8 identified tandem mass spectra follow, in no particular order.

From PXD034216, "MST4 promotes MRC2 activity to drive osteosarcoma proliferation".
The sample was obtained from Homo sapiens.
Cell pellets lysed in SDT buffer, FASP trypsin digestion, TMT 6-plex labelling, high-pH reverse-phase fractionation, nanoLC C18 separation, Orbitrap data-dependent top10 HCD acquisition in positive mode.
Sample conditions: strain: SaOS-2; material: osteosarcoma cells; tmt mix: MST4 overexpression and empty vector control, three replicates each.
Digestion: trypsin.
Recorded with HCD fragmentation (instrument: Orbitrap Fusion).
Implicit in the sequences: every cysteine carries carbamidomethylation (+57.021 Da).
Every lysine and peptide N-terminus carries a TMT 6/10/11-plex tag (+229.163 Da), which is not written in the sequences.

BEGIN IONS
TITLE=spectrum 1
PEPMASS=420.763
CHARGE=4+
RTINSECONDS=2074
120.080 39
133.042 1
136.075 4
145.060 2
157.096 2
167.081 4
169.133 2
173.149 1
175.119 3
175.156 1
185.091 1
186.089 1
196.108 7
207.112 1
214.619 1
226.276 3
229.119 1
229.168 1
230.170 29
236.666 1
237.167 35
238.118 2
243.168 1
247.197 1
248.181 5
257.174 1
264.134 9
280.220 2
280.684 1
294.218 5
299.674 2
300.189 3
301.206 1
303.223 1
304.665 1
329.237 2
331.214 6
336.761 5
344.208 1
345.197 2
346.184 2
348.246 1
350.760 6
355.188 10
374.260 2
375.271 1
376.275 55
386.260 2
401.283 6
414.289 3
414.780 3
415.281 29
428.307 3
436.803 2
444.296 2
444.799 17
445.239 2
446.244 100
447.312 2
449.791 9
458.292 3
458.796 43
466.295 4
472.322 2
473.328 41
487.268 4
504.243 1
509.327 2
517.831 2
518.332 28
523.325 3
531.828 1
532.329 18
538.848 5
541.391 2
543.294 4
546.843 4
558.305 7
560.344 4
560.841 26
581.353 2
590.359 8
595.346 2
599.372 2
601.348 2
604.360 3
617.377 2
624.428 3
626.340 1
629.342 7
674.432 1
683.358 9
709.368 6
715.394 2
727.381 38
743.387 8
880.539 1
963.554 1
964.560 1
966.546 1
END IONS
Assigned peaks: {"y1 +K": 376.28, "y2 +P": 473.33, "y2 2+": 237.17, "y3 2+ +S": 280.68, "y4 +G": 617.38, "b1 2+ +K": 294.22, "b2 2+ +I": 350.76, "b3 2+ +E": 415.28, "b4 2+ +S": 458.80, "b5 2+ +F": 532.33, "b6 2+ +G": 560.84, "b7 2+ +S": 604.36, "y4-H2O": 599.37, "y4-H2O 2+": 300.19, "b4-H2O 2+": 449.79, "b5-H2O 2+": 523.33, "b7-H2O 2+": 595.35, "GS internal": 145.06, "SP-CO internal": 157.10, "SP-H2O internal": 167.08, "SP internal": 185.09, "immonium F": 120.08, "whole tag": 230.17}
Proposed peptides:
* KIESFGSPK: 99%
Monoisotopic mass: 1679.0226 Da | Cleavages seen: 8 of 8

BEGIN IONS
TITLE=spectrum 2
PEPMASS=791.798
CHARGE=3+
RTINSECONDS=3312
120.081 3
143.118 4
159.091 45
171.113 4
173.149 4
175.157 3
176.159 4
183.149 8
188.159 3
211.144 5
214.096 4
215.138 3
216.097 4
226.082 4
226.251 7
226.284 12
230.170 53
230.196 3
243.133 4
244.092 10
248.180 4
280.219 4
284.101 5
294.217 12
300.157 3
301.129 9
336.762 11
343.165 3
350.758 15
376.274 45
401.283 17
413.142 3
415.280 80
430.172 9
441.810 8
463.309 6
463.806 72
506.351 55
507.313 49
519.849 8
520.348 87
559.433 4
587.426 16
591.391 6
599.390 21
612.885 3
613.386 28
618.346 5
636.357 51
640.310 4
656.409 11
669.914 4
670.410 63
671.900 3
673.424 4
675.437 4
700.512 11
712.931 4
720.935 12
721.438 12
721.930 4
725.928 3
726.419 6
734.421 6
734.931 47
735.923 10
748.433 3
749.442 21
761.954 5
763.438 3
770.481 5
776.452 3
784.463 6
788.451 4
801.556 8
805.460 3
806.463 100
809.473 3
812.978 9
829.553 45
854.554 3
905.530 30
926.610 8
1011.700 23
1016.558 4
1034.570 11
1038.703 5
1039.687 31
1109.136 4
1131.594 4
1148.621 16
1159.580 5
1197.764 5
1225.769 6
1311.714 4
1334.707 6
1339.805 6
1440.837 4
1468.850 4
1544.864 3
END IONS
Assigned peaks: {"y1 +K": 376.27, "y2 +M": 507.31, "y3 +E": 636.36, "y4 +L": 749.44, "y5 +G": 806.46, "y6 +V": 905.53, "y7 +E": 1034.57, "y8 +N": 1148.62, "b1 +K": 587.43, "b1 2+": 294.22, "b2 +L": 700.51, "b2 2+": 350.76, "b3 +E": 829.55, "b3 2+": 415.28, "b4 +P": 926.61, "b4 2+": 463.81, "b5 +I": 1039.69, "b5 2+": 520.35, "b6 +W": 1225.77, "b6 2+": 613.39, "b7 +N": 1339.81, "b7 2+": 670.41, "b8 +E": 1468.85, "b8 2+": 734.93, "b9 2+ +V": 784.46, "b10 2+ +G": 812.98, "y3-H2O": 618.35, "y5-H2O": 788.45, "y7-H2O": 1016.56, "y8-NH3": 1131.59, "b8-H2O 2+": 725.93, "b8-NH3 2+": 726.42, "a1": 559.43, "a3": 801.56, "a5": 1011.70, "GL-CO internal": 143.12, "GL internal": 171.11, "PI-CO internal": 183.15, "PI internal": 211.14, "LE-CO internal": 215.14, "NE-CO internal": 216.10, "NE-H2O internal": 226.08, "LE internal": 243.13, "NE internal": 244.09, "GLE internal": 300.16, "WN internal": 301.13, "WNE internal": 430.17, "PIWNE internal": 640.31, "immonium W": 159.09, "whole tag": 230.17}
Proposed peptides:
* KLEPIWNEVGLEMK: 99%
Monoisotopic mass: 2372.3746 Da | Cleavages seen: 13 of 13

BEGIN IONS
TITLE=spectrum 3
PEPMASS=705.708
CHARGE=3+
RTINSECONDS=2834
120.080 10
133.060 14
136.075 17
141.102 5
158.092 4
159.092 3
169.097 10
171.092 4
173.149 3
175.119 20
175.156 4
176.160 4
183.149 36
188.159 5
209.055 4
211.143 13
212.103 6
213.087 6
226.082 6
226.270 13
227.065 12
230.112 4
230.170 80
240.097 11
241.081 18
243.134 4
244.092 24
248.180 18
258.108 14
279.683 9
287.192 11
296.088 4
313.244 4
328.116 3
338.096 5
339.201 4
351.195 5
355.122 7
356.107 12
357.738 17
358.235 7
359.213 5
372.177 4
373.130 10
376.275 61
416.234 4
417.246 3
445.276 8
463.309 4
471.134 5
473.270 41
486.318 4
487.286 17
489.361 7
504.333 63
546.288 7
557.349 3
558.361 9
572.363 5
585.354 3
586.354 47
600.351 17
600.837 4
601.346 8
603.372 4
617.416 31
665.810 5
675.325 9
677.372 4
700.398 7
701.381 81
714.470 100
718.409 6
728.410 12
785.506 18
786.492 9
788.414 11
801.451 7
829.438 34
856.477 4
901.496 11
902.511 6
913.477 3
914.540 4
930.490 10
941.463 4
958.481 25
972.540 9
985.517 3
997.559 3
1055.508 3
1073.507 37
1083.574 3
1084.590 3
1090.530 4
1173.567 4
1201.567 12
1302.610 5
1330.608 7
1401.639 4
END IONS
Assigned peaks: {"y1 +K": 376.28, "y2 +Q": 504.33, "y3 +L": 617.42, "y4 +P": 714.47, "y4 2+": 357.74, "y5 +A": 785.51, "b1 +G": 287.19, "b2 +W": 473.27, "b3 +L": 586.35, "b4 +D": 701.38, "b5 +Q": 829.44, "b6 +E": 958.48, "b7 +D": 1073.51, "b8 +Q": 1201.57, "b9 +E": 1330.61, "b10 +A": 1401.64, "b6-NH3": 941.46, "a2": 445.28, "a3": 558.36, "a6": 930.49, "a8": 1173.57, "a9": 1302.61, "AP-CO internal": 141.10, "AP internal": 169.10, "PL-CO internal": 183.15, "PL internal": 211.14, "QE-CO internal": 230.11, "QE-H2O internal": 240.10, "DQ internal": 244.09, "QE internal": 258.11, "PLQ internal": 339.20, "immonium W": 159.09, "whole tag": 230.17}
Proposed peptides:
* GWLDQEDQEAPLQK: 99%
Monoisotopic mass: 2114.1050 Da | Cleavages seen: 13 of 13

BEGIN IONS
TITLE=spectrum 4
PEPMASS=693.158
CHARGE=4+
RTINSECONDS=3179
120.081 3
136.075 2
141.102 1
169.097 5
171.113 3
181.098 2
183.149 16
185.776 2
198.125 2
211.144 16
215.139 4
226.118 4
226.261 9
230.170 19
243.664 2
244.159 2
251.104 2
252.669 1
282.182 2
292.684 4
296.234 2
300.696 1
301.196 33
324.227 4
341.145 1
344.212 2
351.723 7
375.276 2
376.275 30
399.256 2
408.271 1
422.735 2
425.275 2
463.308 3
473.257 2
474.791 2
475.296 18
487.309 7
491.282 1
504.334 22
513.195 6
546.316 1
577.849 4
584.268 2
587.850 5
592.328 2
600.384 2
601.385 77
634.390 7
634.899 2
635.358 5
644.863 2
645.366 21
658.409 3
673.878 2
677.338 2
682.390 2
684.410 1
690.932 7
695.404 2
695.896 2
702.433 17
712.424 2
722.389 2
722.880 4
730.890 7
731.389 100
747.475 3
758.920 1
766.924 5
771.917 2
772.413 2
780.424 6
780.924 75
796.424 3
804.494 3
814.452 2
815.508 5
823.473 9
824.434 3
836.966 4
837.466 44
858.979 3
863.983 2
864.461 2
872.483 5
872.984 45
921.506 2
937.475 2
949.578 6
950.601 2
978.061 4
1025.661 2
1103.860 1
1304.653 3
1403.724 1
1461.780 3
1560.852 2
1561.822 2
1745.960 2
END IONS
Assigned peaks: {"y1 +K": 376.28, "y2 +Q": 504.33, "y2 2+": 252.67, "y3 +P": 601.39, "y3 2+": 301.20, "y4 +T": 702.43, "y4 2+": 351.72, "y5 +I": 815.51, "y7 +PL": 1025.66, "b1 +N": 344.21, "b2 +F": 491.28, "b3 +T": 592.33, "b4 +K": 949.58, "b4 2+": 475.30, "b6 2+ +PQ": 587.85, "b7 2+ +D": 645.37, "b8 2+ +G": 673.88, "b9 +D": 1461.78, "b9 2+": 731.39, "b10 +V": 1560.85, "b10 2+": 780.92, "b11 2+ +I": 837.47, "b12 2+ +A": 872.98, "b13 2+ +P": 921.51, "b14 2+ +L": 978.06, "y2-NH3": 487.31, "y2-NH3 2+": 244.16, "y3-NH3 2+": 292.68, "y5-H2O 2+": 399.26, "b9-H2O 2+": 722.39, "b9-NH3 2+": 722.88, "b10-H2O 2+": 771.92, "b10-NH3 2+": 772.41, "b12-H2O 2+": 863.98, "b12-NH3 2+": 864.46, "AP-CO internal": 141.10, "AP internal": 169.10, "PL-CO internal": 183.15, "PQ-CO internal": 198.13, "PL internal": 211.14, "IT internal": 215.14, "PQ internal": 226.12, "IAP internal": 282.18, "PLI internal": 324.23, "PQD internal": 341.15, "PLIT internal": 425.28, "PQDGD internal": 513.20, "immonium F": 120.08, "whole tag": 230.17}
Proposed peptides:
* NFTKPQDGDVIAPLITPQK: 99%
Monoisotopic mass: 2768.6045 Da | Cleavages seen: 17 of 18

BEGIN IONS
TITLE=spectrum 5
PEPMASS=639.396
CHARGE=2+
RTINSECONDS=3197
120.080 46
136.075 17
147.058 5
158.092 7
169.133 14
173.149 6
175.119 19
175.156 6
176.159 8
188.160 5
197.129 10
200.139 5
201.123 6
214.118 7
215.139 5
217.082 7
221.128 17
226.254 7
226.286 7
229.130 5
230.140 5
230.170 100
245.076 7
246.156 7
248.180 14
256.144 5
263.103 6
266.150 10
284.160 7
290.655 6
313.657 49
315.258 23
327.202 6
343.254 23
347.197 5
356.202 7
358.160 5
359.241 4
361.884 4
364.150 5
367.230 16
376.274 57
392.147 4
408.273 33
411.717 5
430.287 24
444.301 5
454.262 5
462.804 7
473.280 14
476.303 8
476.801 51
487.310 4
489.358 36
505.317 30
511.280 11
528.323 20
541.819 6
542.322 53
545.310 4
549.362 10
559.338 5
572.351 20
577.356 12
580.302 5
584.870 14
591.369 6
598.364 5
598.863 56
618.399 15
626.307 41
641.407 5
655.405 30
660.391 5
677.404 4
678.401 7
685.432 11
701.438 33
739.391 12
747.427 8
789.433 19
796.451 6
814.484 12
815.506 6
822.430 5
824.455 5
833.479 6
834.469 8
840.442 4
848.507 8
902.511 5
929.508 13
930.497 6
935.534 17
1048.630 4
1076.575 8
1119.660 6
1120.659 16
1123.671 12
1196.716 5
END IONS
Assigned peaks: {"y1 +K": 376.27, "y2 +L": 489.36, "y4 +PD": 701.44, "y5 +F": 848.51, "y6 +S": 935.53, "b1 +I": 343.25, "b2 +S": 430.29, "b3 +F": 577.36, "b5 +PD": 789.43, "b6 +L": 902.51, "b3-H2O": 559.34, "a1": 315.26, "a3": 549.36, "immonium F": 120.08, "whole tag": 230.17}
Proposed peptides:
* ISFPDLK: 90%
Monoisotopic mass: 1276.7797 Da | Cleavages seen: 5 of 6

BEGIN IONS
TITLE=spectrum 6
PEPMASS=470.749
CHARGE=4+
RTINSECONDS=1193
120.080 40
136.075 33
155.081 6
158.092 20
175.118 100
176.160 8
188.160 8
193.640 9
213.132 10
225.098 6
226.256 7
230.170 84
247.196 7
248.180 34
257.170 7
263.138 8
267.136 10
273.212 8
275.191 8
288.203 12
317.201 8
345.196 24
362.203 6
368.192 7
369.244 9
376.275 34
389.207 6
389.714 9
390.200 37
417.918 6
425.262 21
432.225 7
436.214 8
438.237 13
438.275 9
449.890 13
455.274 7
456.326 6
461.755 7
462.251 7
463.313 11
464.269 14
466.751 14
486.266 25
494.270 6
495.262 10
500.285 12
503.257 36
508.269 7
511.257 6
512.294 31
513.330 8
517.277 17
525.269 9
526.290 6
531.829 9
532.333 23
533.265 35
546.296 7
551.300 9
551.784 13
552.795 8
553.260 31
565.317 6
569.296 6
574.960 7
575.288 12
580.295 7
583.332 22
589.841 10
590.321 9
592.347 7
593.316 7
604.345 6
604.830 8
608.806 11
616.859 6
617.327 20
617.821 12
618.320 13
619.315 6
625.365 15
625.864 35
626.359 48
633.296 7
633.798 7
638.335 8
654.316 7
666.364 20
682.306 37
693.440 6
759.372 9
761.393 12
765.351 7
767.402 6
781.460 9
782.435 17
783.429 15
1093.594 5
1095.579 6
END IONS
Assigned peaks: {"y1 +R": 175.12, "y4 +SSS": 436.21, "y5 +P": 533.27, "y5 2+": 267.14, "y10 2+": 503.26, "y11 2+ +P": 551.78, "y11 3+": 368.19, "y12 2+ +G": 580.30, "y13 2+ +G": 608.81, "b1 2+ +R": 193.64, "b5 2+": 389.71, "b6 2+ +P": 438.24, "b7 2+ +G": 466.75, "b8 2+ +T": 517.28, "b9 2+ +A": 552.80, "b15 3+": 569.30, "y1-NH3": 158.09, "y7-NH3": 759.37, "b2-NH3": 500.29, "b5-NH3": 761.39, "b8-H2O 2+": 508.27, "immonium F": 120.08, "whole tag": 230.17}
Proposed peptides:
* RMFGGPGTASRPSSSR: 99%
Monoisotopic mass: 1878.9686 Da | Cleavages seen: 11 of 15

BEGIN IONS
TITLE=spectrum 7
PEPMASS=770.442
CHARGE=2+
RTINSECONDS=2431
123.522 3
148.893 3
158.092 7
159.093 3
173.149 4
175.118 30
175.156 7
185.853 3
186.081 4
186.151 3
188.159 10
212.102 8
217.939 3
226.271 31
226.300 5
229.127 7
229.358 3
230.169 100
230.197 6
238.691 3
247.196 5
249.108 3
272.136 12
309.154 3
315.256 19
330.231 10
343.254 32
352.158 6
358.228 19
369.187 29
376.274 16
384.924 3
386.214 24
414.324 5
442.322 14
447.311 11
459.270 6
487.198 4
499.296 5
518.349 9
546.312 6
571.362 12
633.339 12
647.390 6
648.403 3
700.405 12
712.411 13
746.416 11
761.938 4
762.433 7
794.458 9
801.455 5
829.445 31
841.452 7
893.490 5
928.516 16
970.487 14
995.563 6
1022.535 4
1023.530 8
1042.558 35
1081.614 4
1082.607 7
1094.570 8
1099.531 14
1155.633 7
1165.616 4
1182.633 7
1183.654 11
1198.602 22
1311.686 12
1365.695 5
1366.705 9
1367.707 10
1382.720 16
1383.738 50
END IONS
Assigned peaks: {"y1 +K": 376.27, "y2 +A": 447.31, "y3 +A": 518.35, "y4 +E": 647.39, "y5 +F": 794.46, "y8 +SSI": 1081.61, "b1 +Q": 358.23, "b2 +T": 459.27, "b3 +S": 546.31, "b4 +S": 633.34, "b5 +I": 746.42, "b6 +F": 893.49, "b7 +E": 1022.54, "y9-NH3": 1165.62, "a1": 330.23, "whole tag": 230.17}
Proposed peptides:
* QTSSIFEAAK: 99%
Monoisotopic mass: 1538.8710 Da | Cleavages seen: 9 of 9

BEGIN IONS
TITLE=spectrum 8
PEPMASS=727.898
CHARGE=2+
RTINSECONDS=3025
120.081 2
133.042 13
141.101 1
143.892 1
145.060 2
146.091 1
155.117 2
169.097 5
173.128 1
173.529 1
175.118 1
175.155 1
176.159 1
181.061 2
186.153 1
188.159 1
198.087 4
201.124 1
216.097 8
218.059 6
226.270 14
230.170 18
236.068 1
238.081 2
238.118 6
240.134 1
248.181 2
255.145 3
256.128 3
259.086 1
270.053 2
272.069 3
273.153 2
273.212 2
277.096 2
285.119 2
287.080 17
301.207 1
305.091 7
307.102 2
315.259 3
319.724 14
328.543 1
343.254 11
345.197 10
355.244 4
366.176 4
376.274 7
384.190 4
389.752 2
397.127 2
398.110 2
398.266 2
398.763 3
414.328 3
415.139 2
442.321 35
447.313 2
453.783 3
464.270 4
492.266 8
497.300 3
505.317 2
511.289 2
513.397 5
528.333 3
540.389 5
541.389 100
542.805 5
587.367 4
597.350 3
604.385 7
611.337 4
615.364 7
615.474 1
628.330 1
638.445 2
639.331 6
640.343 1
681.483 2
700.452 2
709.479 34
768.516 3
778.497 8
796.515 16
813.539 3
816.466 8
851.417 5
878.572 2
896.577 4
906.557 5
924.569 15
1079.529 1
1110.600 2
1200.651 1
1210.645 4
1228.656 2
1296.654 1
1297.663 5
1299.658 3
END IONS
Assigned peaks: {"y1 +K": 376.27, "y2 +E": 505.32, "y3 +V": 604.39, "y5 +PD": 816.47, "y7 +FF": 1110.60, "b1 +D": 345.20, "b2 +F": 492.27, "b3 +F": 639.33, "b5 +PD": 851.42, "b7 +VE": 1079.53, "y3-NH3": 587.37, "a2": 464.27, "a3": 611.34, "immonium F": 120.08, "whole tag": 230.17}
Proposed peptides:
* DFFPDVEK: 90%
Monoisotopic mass: 1453.7859 Da | Cleavages seen: 6 of 7